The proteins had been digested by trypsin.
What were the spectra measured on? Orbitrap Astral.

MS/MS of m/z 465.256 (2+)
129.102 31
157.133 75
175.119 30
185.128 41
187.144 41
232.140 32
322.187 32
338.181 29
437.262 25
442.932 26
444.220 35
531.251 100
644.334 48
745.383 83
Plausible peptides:
1. ALTISPDGR, probability 99%
Modifications: none
Molecular formula: C39H68N12O14
Cleavages seen: 6 of 8
Neutral mass: 928.497 Da
Residues whose order the peaks leave open: A1-L2, P6-D7
What each peak is: {"y1": 175.12, "y2": 232.14, "y4": 444.22, "y5": 531.25, "y6": 644.33, "y7": 745.38, "b2": 185.13, "a2": 157.13}